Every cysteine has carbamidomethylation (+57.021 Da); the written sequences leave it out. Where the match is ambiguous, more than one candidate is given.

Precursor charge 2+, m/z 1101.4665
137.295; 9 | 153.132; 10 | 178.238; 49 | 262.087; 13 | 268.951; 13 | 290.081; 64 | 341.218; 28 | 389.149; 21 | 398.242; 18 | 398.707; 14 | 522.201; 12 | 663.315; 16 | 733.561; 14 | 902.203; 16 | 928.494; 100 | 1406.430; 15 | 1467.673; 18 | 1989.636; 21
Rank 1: CEVCADGYFGDPTGQFGPPK (confidence 90%)
Molecular formula: C96H136N24O32S2
Error: -0.4 ppm
Bonds covered: 6 of 19
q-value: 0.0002
Precursor neutral mass: 2200.918 Da
Interpreted peaks: a2 (262.087), b2 (290.081), y3 (341.218), b3 (389.149), y4 (398.242), y9 (928.494), y14 (1467.673)

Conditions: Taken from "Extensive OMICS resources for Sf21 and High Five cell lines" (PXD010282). Species listed for the study: Spodoptera frugiperda and Trichoplusia ni. Recorded for this sample: strain: High Five; material: cells; extract: tryptic peptides, high pH reversed-phase prefractionated; method: MaxQuant Andromeda peak list, HCD FTMS. Enzyme: trypsin. Fragment peaks have been charge-reduced to 1+ wherever their charge could be determined.